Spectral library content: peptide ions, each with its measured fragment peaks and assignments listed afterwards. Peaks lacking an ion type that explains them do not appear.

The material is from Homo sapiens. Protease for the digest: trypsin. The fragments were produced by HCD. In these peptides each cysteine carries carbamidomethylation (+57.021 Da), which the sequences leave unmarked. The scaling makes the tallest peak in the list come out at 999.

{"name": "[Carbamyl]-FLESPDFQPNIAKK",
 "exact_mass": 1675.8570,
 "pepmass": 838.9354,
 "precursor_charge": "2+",
 "ms2": [[120.081, 397, "immonium F"], [129.102, 365, "y1-H2O"], [147.113, 138, "y1"], [163.087, 511, "a1"], [191.081, 999, "b1"], [212.103, 124, "internal PN"], [213.087, 178, "internal PD"], [215.139, 102, "internal LE-CO"], [226.119, 144, "internal QP"], [243.134, 269, "internal LE"], [275.208, 112, "y2"], [304.165, 745, "b2"], [325.187, 222, "internal PNI"], [330.166, 186, "internal LES"], [346.245, 190, "y3"], [396.224, 131, "internal PNIA"], [433.208, 297, "b3"], [488.213, 245, "internal PDFQ"], [524.318, 128, "internal PNIAK"], [579.319, 270, "y10^2"], [622.835, 131, "y11^2"], [670.424, 989, "y6"], [781.457, 113, "y7-NH3"], [945.552, 238, "y8"], [1060.578, 150, "y9"], [1157.631, 951, "y10"], [1244.663, 526, "y11"], [1373.704, 282, "y12"]]}
Estimated confidence: 99%